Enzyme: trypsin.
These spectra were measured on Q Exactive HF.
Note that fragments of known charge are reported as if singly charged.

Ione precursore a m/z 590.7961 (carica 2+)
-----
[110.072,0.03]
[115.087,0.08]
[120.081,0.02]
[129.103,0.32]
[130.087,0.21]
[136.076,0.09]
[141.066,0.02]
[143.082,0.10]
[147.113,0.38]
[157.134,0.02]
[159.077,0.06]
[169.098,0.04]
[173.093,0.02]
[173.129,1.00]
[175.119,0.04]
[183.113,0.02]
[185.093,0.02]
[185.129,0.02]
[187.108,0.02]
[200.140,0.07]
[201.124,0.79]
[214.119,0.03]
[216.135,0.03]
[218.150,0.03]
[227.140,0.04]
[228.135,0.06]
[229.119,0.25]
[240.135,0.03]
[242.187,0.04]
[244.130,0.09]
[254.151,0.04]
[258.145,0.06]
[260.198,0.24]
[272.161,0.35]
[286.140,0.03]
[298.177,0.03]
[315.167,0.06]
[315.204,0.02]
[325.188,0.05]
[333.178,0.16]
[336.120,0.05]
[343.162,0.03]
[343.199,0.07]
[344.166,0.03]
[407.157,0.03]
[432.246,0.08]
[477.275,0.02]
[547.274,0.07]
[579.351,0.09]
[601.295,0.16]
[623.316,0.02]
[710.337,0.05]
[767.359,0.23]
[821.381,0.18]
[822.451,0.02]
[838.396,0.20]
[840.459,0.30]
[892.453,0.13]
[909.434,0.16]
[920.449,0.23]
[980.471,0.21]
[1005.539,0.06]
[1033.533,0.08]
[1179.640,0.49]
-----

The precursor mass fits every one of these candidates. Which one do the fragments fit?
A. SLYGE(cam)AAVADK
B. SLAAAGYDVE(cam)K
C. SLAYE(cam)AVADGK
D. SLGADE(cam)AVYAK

The peptide is SLAAAGYDVE(cam)K (B). Matched b and y ion counts: 6 for A, 12 for B, 6 for C and 6 for D.

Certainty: fairly high
Identified fragments: 115.087 AA-CO internal; 129.103 y1-H2O; 130.087 y1-NH3; 136.076 immonium Y; 143.082 AA internal; 147.113 y1; 157.134 LA-CO internal; 173.129 a2; 183.113 b2-H2O; 185.129 LA internal; 201.124 b2; 214.119 AAA internal; 254.151 b3-H2O; 258.145 VE(cam)-CO internal; 272.161 b3; 286.140 VE(cam) internal; 315.167 y2-H2O; 315.204 a4; 325.188 b4-H2O; 333.178 y2; 336.120 GYD internal; 343.199 b4; 407.157 AGYD internal; 432.246 y3; 547.274 y4; 710.337 y5; 767.359 y6; 838.396 y7; 909.434 y8; 980.471 y9